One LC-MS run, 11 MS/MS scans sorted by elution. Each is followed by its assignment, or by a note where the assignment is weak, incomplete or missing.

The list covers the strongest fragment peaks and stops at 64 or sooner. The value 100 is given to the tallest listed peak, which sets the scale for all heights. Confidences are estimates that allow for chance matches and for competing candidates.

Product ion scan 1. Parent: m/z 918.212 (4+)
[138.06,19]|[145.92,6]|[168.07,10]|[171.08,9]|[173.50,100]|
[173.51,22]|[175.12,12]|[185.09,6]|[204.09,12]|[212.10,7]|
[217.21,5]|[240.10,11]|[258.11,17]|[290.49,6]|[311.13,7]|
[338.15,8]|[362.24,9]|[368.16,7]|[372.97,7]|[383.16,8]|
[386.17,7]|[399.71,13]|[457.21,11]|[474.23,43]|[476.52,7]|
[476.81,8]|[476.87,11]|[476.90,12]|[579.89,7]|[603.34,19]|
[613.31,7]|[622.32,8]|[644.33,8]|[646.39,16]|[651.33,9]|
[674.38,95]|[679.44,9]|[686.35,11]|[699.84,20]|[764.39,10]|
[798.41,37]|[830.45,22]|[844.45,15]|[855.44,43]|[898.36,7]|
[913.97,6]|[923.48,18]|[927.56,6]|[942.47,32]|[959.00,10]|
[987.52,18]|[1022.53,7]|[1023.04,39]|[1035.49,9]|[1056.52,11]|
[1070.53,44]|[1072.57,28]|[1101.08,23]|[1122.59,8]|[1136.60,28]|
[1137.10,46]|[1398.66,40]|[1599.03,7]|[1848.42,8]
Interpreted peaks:
171.08 P(ox)G internal
175.12 y1
185.09 PS internal
212.10 GPG internal
240.10 GEA-H2O internal
258.11 GEA internal
362.24 b1
383.16 P(ox)GPD internal
386.17 P(ox)GSAG internal
399.71 y8^2
457.21 y4-NH3
474.23 y4
603.34 b4
644.33 y6
646.39 a5
674.38 b5
699.84 y16^2
798.41 y8
830.45 b12^2
844.45 b7
855.44 y9
923.48 b14^2
942.47 y10
959.00 b15^2
987.52 b16^2
1023.04 b17^2
1056.52 b9
1070.53 y12
1072.57 b18^2
1101.08 b19^2
1136.60 b20^2
1137.10 b20^2 M+1
1398.66 y16
Ranked matches:
#1 (tmtpro)-GPSGAP(ox)GPDGNK(tmtpro)GEAGAVGAP(ox)GSAGASGPGGLP(ox)GER [likely, 75%]

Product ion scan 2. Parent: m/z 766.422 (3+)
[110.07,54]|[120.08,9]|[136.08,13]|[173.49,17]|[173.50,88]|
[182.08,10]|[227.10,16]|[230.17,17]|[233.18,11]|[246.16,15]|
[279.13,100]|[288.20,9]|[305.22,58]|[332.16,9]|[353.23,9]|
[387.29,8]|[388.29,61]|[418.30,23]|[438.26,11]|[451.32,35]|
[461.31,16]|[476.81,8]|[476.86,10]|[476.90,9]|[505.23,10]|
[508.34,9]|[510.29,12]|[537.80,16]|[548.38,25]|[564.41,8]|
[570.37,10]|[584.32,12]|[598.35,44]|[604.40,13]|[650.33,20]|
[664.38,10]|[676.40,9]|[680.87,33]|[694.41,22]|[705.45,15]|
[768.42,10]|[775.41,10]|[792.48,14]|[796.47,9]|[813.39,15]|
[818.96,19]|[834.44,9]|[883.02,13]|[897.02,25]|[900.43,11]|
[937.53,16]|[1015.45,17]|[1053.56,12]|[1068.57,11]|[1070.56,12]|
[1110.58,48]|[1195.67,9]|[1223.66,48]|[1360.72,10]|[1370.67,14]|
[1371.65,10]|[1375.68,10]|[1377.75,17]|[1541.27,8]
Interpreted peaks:
110.07 imm H
136.08 imm Y
182.08 y1
279.13 y2
305.22 intact tag
418.30 b1
505.23 y4
537.80 y6^2
604.40 b3
680.87 b10^2
705.45 b4
792.48 b5
796.47 HK(tmtpro)PE internal
897.02 b11^2
937.53 y5
1053.56 b7
1110.58 b8
1195.67 a9
1223.66 b9
1360.72 b10
Ranked matches:
#1 (tmtpro)-LSVTSTC(cam)GLHK(tmtpro)PEPY [near certain, 99%]
Modified residues: a TMTpro tag on the N-terminus, carbamidomethylation on C7 and a TMTpro tag on K11; Bond coverage: 11 of 14

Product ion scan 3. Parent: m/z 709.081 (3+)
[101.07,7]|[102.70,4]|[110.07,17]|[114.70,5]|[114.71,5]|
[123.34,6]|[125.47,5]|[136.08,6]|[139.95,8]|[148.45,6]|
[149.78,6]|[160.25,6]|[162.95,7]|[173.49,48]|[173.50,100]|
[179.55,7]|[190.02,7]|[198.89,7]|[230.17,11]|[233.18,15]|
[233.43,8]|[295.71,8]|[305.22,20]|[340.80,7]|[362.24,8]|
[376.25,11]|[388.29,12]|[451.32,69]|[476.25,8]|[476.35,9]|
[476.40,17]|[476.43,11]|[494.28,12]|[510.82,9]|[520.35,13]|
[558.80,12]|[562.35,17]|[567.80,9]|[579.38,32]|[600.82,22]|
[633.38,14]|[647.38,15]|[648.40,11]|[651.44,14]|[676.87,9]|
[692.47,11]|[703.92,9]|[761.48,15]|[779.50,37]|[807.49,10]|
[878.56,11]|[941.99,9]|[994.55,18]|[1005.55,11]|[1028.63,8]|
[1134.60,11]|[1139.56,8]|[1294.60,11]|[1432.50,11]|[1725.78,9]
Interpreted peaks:
101.07 imm Q
305.22 intact tag
451.32 y1
494.28 b6-H2O^2
520.35 b2
558.80 b7-H2O^2
562.35 y2-NH3
567.80 b7^2
579.38 y2
648.40 b3
692.47 y3
761.48 b4
779.50 y4
878.56 y5
1005.55 b6
1134.60 b7
Ranked matches:
#1 SK(tmtpro)QLEDELVSLQK(tmtpro) [near certain, 99%]
Modified residues: a TMTpro tag on K2 and a TMTpro tag on K13; Bond coverage: 10 of 12

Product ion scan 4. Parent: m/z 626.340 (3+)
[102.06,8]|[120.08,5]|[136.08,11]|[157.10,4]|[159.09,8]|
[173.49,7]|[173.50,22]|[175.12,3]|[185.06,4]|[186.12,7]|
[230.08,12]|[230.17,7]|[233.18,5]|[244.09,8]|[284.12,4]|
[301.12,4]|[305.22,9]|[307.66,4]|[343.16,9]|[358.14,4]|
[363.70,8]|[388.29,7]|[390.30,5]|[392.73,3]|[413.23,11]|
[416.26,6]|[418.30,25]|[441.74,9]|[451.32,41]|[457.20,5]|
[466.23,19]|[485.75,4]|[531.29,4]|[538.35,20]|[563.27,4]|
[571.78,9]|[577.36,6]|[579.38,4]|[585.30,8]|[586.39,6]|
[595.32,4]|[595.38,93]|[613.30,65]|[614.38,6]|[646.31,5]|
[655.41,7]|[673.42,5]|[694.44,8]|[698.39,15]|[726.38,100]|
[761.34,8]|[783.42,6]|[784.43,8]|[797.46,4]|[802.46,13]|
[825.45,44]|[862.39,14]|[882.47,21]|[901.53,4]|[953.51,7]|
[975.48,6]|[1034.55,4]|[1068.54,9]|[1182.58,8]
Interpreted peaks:
102.06 imm E
175.12 y1
305.22 intact tag
390.30 a1
416.26 y3
418.30 b1
531.29 y4
586.39 b3
646.31 y5
655.41 b4-H2O
673.42 b4
761.34 y6
802.46 b5
862.39 y7
901.53 b6
975.48 y8
Ranked matches:
#1 (tmtpro)-IPASEVLTDDDLQR isolated at M+1 [very likely, 90%]
Modified residues: a TMTpro tag on the N-terminus; Bond coverage: 11 of 13

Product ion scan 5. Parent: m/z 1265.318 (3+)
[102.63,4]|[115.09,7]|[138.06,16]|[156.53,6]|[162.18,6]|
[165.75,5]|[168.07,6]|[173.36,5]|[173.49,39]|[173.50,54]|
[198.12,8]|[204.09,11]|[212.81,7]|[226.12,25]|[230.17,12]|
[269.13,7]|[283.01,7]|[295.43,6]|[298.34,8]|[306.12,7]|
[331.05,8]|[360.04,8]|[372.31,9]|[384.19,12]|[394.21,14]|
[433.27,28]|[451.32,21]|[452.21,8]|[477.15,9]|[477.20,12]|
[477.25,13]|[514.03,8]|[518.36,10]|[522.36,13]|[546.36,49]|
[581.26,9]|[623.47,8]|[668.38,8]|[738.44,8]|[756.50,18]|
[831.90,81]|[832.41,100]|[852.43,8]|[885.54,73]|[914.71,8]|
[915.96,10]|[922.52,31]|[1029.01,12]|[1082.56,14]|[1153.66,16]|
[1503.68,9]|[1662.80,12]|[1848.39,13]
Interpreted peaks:
198.12 PQ-CO internal
226.12 PQ internal
269.13 PGN internal
384.19 PTGQ internal
394.21 PQPA internal
433.27 b1
451.32 y1
452.21 PPQE internal
518.36 a2
522.36 y2
546.36 b2
581.26 PPQEE internal
738.44 y4
756.50 b4
831.90 y12^2
832.41 y12^2 M+1
885.54 b5
915.96 y14^2
922.52 y6
1082.56 y7
1153.66 b8
1662.80 y12
Ranked matches:
#1 (tmtpro)-QLPLEPGNPTGQISPQPAPPQEEC(cam)PSSEAK(tmtpro) isolated at M+2 [likely, 80%]
#2 (tmtpro)-QLPLEPGNPTGQISPQ(deam)PAPPQEEC(cam)PSSEAK(tmtpro) isolated at M+1 [long shot, 5%]

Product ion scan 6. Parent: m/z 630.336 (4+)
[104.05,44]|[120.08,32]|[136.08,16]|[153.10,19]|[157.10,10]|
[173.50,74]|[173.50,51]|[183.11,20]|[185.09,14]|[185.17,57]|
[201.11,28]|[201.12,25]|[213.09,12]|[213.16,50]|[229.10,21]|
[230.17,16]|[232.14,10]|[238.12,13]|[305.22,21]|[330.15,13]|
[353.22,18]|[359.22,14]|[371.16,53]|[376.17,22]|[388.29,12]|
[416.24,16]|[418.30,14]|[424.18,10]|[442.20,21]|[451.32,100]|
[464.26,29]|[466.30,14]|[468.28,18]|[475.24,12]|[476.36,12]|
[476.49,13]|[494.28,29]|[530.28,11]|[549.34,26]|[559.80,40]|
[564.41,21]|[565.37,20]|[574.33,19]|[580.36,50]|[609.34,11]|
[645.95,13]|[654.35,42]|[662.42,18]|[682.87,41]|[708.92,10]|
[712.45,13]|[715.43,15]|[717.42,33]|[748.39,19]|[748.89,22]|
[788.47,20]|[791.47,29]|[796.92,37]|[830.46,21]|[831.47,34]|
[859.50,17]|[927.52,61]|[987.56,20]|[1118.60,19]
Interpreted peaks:
104.05 imm M
120.08 imm F
305.22 intact tag
359.22 y3^2
416.24 y4^2
451.32 y1
580.36 y2
717.42 y3
831.47 y4
Ranked matches:
#1 (tmtpro)-FM(ox)DRLLSLMVC(cam)NHEK(tmtpro) isolated at M+1 [long shot, 15%]
#2 (tmtpro)-FMDRLLSLM(ox)VC(cam)NHEK(tmtpro) isolated at M+1 [long shot, 10%]

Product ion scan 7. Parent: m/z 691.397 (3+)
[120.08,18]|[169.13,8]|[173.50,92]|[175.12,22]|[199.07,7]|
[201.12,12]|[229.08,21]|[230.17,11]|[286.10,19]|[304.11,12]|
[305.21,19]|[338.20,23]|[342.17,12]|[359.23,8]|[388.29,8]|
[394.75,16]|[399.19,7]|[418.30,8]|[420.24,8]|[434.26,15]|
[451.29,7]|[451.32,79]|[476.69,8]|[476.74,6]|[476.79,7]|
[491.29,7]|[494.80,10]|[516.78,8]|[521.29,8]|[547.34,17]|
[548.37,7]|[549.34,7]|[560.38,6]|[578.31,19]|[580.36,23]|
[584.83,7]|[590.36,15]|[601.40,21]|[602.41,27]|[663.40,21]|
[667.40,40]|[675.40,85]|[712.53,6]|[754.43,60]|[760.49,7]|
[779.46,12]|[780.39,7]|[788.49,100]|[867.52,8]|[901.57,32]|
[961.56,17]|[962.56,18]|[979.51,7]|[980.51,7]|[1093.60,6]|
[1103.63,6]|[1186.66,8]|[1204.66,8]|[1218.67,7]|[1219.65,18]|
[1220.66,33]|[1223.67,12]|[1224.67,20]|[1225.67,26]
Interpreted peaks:
286.10 SDT-H2O internal
304.11 SDT internal
305.21 intact tag
434.26 b1
451.32 y1
547.34 b2
580.36 y2
667.40 y3
675.40 b3
754.43 y4
760.49 a4
788.49 b4
867.52 y5
901.57 b5
1103.63 b7
1186.66 b8-H2O
Ranked matches:
#1 (tmtpro)-ELQLLSDTLSSEK(tmtpro) isolated at M+1 [near certain, 99%]
Modified residues: a TMTpro tag on the N-terminus and a TMTpro tag on K13; Bond coverage: 11 of 12

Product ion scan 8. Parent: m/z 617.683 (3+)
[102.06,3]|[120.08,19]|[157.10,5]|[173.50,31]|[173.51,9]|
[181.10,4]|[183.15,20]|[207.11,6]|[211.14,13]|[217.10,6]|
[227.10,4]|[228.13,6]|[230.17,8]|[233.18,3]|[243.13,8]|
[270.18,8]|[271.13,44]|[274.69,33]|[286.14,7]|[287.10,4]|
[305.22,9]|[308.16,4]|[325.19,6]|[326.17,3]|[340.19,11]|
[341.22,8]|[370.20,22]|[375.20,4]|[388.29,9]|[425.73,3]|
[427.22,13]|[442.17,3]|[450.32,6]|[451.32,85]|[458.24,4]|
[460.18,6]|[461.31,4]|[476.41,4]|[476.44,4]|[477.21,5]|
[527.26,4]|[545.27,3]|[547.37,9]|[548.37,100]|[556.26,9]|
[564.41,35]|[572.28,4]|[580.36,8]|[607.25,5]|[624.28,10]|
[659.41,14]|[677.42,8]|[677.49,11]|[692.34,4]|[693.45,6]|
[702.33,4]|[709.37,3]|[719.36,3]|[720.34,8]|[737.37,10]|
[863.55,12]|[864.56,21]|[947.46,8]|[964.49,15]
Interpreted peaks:
102.06 imm E
120.08 imm F
183.15 PL-CO internal
207.11 a2
211.14 PL internal
217.10 b2-H2O
227.10 EP internal
228.13 IN internal
243.13 LE internal
274.69 y2^2
305.22 intact tag
325.19 INP internal
340.19 PLE internal
341.22 LIN internal
375.20 NFL internal
451.32 y1
460.18 b5-NH3
477.21 b5
548.37 y2
607.25 b6-NH3
624.28 b6
659.41 y3-H2O
677.42 y3
709.37 a7
719.36 b7-H2O
720.34 b7-NH3
737.37 b7
947.46 b9-NH3
964.49 b9
Ranked matches:
#1 FSAGNFLINPLEPK(tmtpro) [near certain, 99%]
Modified residues: a TMTpro tag on K14; Bond coverage: 7 of 13

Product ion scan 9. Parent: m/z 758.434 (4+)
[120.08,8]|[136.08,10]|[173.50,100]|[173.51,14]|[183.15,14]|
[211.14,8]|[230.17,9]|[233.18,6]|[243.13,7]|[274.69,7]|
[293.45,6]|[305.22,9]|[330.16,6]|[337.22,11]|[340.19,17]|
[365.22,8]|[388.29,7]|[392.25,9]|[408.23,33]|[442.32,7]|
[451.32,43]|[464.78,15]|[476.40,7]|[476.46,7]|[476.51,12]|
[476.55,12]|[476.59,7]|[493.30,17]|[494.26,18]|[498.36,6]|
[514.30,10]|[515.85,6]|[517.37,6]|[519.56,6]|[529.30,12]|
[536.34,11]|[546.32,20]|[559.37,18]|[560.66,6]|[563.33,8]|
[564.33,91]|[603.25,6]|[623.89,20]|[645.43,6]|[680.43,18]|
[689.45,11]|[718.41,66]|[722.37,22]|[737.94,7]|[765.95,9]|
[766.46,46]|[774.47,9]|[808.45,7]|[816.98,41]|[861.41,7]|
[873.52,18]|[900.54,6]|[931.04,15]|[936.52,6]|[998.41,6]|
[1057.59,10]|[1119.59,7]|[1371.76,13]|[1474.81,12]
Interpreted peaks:
120.08 imm F
183.15 PL-CO internal
211.14 PL internal
243.13 LE internal
305.22 intact tag
330.16 DLT internal
340.19 PLE internal
365.22 PGPL internal
392.25 b1
442.32 y2^2
451.32 y1
493.30 b2
494.26 PGPLE internal
515.85 y3^2
536.34 a3
546.32 b3-H2O
559.37 y4^2
564.33 b3
623.89 y5^2
680.43 y6^2
718.41 b5
737.94 y7^2
766.46 y8^2
816.98 y9^2
873.52 y10^2
931.04 y11^2
1057.59 b8
Ranked matches:
#1 (tmtpro)-STAPGPLELDLTGDLESFK(tmtpro)K(tmtpro) [near certain, 99%]
Modified residues: a TMTpro tag on the N-terminus, a TMTpro tag on K19 and a TMTpro tag on K20; Bond coverage: 16 of 19

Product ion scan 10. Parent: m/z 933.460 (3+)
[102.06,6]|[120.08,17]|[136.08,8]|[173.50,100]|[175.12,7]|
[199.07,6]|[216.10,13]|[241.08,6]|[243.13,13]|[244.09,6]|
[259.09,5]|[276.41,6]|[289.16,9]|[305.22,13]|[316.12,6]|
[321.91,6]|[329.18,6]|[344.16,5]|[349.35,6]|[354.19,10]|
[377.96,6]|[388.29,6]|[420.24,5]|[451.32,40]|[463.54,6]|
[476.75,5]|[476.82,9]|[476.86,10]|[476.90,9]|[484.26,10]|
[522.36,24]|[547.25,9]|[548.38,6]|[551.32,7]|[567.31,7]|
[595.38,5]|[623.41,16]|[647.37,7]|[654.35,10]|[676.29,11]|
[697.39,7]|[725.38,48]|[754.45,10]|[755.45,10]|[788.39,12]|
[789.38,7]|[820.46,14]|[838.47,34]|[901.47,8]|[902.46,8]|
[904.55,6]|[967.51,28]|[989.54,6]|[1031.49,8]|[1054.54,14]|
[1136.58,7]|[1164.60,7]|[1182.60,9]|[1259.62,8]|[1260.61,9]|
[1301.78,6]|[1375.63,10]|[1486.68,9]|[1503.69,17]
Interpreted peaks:
102.06 imm E
120.08 imm F
175.12 y1
289.16 y2
305.22 intact tag
329.18 SQL internal
420.24 b1
547.25 y4
567.31 b2
654.35 b3
676.29 y5
725.38 b4
789.38 y6
820.46 b5-H2O
838.47 b5
902.46 y7
967.51 b6
1031.49 y8
1054.54 b7
1164.60 b8-H2O
1182.60 b8
1260.61 y10
1375.63 y11
1486.68 y12-NH3
1503.69 y12
Ranked matches:
#1 (tmtpro)-DFSALESQLQDTQELLQ(deam)EENR [very likely, 95%]
Modified residues: a TMTpro tag on the N-terminus and deamidation on Q17; Bond coverage: 18 of 20

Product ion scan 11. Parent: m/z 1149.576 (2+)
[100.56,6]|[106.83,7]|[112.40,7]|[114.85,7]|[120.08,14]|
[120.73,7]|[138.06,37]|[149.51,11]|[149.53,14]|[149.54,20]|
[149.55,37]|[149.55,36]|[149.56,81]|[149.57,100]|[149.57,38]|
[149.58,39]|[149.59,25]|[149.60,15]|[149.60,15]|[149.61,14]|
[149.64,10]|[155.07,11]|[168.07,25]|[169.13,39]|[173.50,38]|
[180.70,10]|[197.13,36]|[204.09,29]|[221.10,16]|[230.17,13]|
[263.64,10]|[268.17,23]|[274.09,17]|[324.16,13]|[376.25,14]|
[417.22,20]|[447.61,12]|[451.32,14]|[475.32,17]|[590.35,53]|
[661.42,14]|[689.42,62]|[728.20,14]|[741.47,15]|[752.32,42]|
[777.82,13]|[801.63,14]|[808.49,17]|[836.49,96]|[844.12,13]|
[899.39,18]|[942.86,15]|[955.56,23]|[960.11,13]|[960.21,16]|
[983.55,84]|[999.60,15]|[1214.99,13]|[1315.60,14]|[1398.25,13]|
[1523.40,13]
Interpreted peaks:
120.08 imm F
221.10 y2
268.17 PVA internal
324.16 PPE internal
376.25 b1
417.22 y4
475.32 b2
590.35 b3
661.42 a4
689.42 b4
808.49 a5
836.49 b5
955.56 a6
983.55 b6
1315.60 y12
Ranked matches:
#1 (tmtpro)-AVDVFFPPEAQNDFPVAM [very likely, 90%]
Modified residues: a TMTpro tag on the N-terminus; Bond coverage: 8 of 17

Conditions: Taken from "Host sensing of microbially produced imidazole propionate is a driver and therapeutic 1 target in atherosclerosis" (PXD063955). The sample analysed here came from Mus musculus. Protease: trypsin. Instrument: Orbitrap Fusion, HCD.